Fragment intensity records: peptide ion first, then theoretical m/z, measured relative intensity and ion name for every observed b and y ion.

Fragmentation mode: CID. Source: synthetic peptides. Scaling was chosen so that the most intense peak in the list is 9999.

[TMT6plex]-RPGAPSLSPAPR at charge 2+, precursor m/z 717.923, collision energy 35
272.172  300 "y2", 343.209  200 "y3", 386.271  2099 "b1", 398.237  600 "b6^2", 440.262  600 "y4", 448.253  200 "y9^2", 454.779  100 "b7^2", 498.295  300 "b8^2"
525.291  100 "y11^2", 527.294  300 "y5", 546.822  500 "b9^2", 582.340  800 "b10^2", 611.383  300 "b4", 630.867  700 "b11^2", 640.378  1200 "y6", 708.435  2400 "b5"
795.467  200 "b6", 824.462  900 "y8", 895.500  100 "y9", 908.552  300 "b7", 952.521  400 "y10", 995.584  800 "b8", 1049.574  9999 "y11", 1092.636  100 "b9"
1163.673  1200 "b10", 1260.726  600 "b11"

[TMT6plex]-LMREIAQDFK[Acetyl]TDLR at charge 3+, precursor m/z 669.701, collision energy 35
288.203  3000 "y2", 343.254  100 "b1", 380.223  100 "b4^2", 536.313  100 "b7^2", 593.826  1700 "b8^2", 752.413  600 "b10^2", 759.438  200 "b4", 802.937  300 "b11^2"
821.452  500 "y6", 860.451  9999 "b12^2", 916.993  300 "b13^2", 936.479  100 "y7"

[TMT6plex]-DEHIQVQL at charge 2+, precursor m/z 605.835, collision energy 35
260.160  500 "y2", 345.197  200 "b1", 359.229  400 "y3", 362.695  100 "b4^2", 426.724  2800 "b5^2", 474.240  200 "b2", 476.258  3899 "b6^2", 487.287  300 "y4"
540.288  9999 "b7^2", 611.299  300 "b3", 724.383  1400 "b4", 852.441  1600 "b5", 951.510  2400 "b6"

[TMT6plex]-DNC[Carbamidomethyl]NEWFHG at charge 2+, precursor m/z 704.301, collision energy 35
213.098  1200 "y2", 273.627  400 "y4^2", 345.197  2800 "b1", 360.167  800 "y3", 459.240  800 "b2", 546.246  1200 "y4", 619.271  400 "b3", 666.785  9999 "b8^2"
675.289  1200 "y5", 733.314  800 "b4", 862.356  3999 "b5", 949.362  400 "y7", 1048.436  4399 "b6", 1063.405  1600 "y8", 1195.504  8398 "b7"

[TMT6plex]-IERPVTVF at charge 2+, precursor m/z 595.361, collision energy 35
265.155  500 "y2", 343.254  1200 "b1", 363.229  100 "b4^2", 412.763  800 "b5^2", 424.237  400 "y7^2", 463.287  5898 "b6^2", 465.271  200 "y4", 472.297  3200 "b2"
512.821  9999 "b7^2", 562.324  1200 "y5", 628.398  1700 "b3", 718.425  1600 "y6", 725.451  200 "b4", 824.519  400 "b5", 847.467  2099 "y7", 925.567  1100 "b6"
1024.635  700 "b7"

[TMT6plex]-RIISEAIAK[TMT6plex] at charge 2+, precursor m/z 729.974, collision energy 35
376.276  6298 "y1", 386.271  4099 "b1", 414.761  200 "b5^2", 447.313  6899 "y2", 450.279  600 "b6^2", 480.800  100 "y7^2", 499.355  1100 "b2", 506.821  500 "b7^2"
542.340  500 "b8^2", 560.397  2800 "y3", 612.439  1300 "b3", 631.434  9999 "y4", 699.471  3000 "b4", 760.477  1200 "y5", 828.514  7597 "b5", 847.509  4199 "y6"
899.551  2400 "b6", 960.593  3999 "y7", 1012.635  3200 "b7", 1073.677  7499 "y8", 1083.672  4599 "b8"

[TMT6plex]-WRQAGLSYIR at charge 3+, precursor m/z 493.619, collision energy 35
175.119  1899 "y1", 269.653  100 "y4^2", 286.679  1000 "b2^2", 288.203  400 "y2", 326.195  100 "y5^2", 350.708  400 "b3^2", 354.706  100 "y6^2", 386.227  500 "b4^2"
390.224  1899 "y7^2", 414.738  900 "b5^2", 416.250  600 "b1", 451.266  600 "y3", 454.253  300 "y8^2", 471.280  1200 "b6^2", 514.796  1500 "b7^2", 532.304  400 "y9^2"
538.298  2099 "y4", 572.351  400 "b2", 596.327  5898 "b8^2", 651.382  700 "y5", 652.869  9999 "b9^2", 700.409  100 "b3", 708.404  1200 "y6", 779.441  500 "y7"
828.468  900 "b5", 907.500  300 "y8", 1028.584  100 "b7", 1191.647  200 "b8"

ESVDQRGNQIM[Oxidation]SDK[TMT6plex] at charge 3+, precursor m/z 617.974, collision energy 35
246.155  400 "y2^2", 363.189  2500 "y4^2", 376.276  2700 "y1", 386.683  100 "b7^2", 419.731  2500 "y5^2", 431.177  300 "b4", 443.704  500 "b8^2", 483.760  700 "y6^2"
491.303  2700 "y2", 507.734  1400 "b9^2", 540.781  500 "y7^2", 559.236  400 "b5", 564.276  1400 "b10^2", 569.292  1400 "y8^2", 578.335  9999 "y3", 637.793  1600 "b11^2"
647.343  1600 "y9^2", 681.309  500 "b12^2", 711.372  2500 "y10^2", 715.337  500 "b6", 725.370  9799 "y4", 738.823  600 "b13^2", 768.885  4099 "y11^2", 772.358  200 "b7"
818.420  1300 "y12^2", 838.454  1200 "y5", 861.936  100 "y13^2", 886.401  600 "b8", 1014.460  800 "b9", 1080.556  100 "y7", 1127.544  500 "b10"

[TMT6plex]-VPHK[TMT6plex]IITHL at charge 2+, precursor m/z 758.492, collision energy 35
269.161  700 "y2", 329.239  4099 "b1", 370.208  800 "y3", 460.808  600 "b4^2", 477.321  100 "y6^2", 483.293  400 "y4", 517.350  1400 "b5^2", 545.850  200 "y7^2"
563.350  400 "b3", 573.892  3300 "b6^2", 594.377  6498 "y8^2", 596.377  500 "y5", 624.416  3100 "b7^2", 692.945  6098 "b8^2", 920.608  700 "b4", 953.635  700 "y6"
1033.692  900 "b5", 1090.693  300 "y7", 1146.776  1600 "b6", 1187.746  9999 "y8", 1247.824  700 "b7"

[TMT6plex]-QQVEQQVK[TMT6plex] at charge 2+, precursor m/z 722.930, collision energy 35
358.229  1964 "b1", 376.276  3706 "y1", 475.344  1786 "y2", 480.290  134 "y6^2", 486.287  1875 "b2", 544.319  89 "y7^2", 585.356  2142 "b3", 603.403  1875 "y3"
714.398  9999 "b4", 731.461  1339 "y4", 842.457  1562 "b5", 860.504  3347 "y5", 959.572  1562 "y6", 970.516  2590 "b6", 1069.584  4465 "b7", 1087.631  2768 "y7"

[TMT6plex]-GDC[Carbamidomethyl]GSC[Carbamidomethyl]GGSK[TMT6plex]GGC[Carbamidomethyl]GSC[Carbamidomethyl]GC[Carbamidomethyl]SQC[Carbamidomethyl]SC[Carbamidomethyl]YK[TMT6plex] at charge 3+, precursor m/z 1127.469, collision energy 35
376.276  1200 "y1", 402.219  3000 "b2", 473.720  100 "y5^2", 539.339  1100 "y2", 562.249  400 "b3", 619.271  400 "b4", 661.280  200 "y8^2", 699.370  1200 "y3"
706.303  800 "b5", 712.837  1300 "b10^2", 741.347  600 "b11^2", 769.858  1100 "b12^2", 786.402  2300 "y4", 813.323  200 "y11^2", 841.833  300 "y12^2", 849.874  1300 "b13^2"
866.333  800 "b6", 878.384  1100 "b14^2", 921.849  1400 "y13^2", 923.355  1000 "b7", 946.432  3401 "y5", 950.359  400 "y14^2", 978.870  900 "y15^2", 980.376  1200 "b8"
1001.916  1300 "b16^2", 1030.426  1400 "b17^2", 1067.408  1700 "b9", 1074.491  2900 "y6", 1110.442  1800 "b18^2", 1153.958  1000 "b19^2", 1157.499  1500 "y16^2", 1161.523  2199 "y7"
1201.015  1200 "y17^2", 1217.987  2300 "b20^2", 1229.526  1400 "y18^2", 1258.036  2400 "y19^2", 1298.002  1000 "b21^2", 1321.554  900 "y8", 1338.052  1500 "y20^2", 1341.518  600 "b22^2"
1378.575  2700 "y9", 1381.568  1100 "y21^2", 1410.078  900 "y22^2", 1421.534  1200 "b23^2", 1424.666  600 "b10", 1481.688  1500 "b11", 1490.094  9999 "y23^2", 1503.065  1300 "b24^2"
1538.709  1999 "b12", 1547.607  600 "y24^2", 1625.638  700 "y11", 1682.659  1200 "y12", 1698.740  200 "b13", 1755.761  300 "b14", 1842.690  400 "y13", 1899.711  500 "y14"
1956.733  1100 "y15"

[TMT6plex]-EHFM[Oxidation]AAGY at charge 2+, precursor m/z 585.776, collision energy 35
182.081  100 "y1", 239.103  300 "y2", 310.140  100 "y3", 359.213  100 "b1", 381.177  300 "y4", 395.691  4299 "b4^2", 431.210  9999 "b5^2", 466.729  5000 "b6^2"
495.239  3899 "b7^2", 496.272  4499 "b2", 528.212  400 "y5", 643.340  700 "b3", 675.281  200 "y6", 790.376  800 "b4", 861.413  300 "b5", 932.450  100 "b6"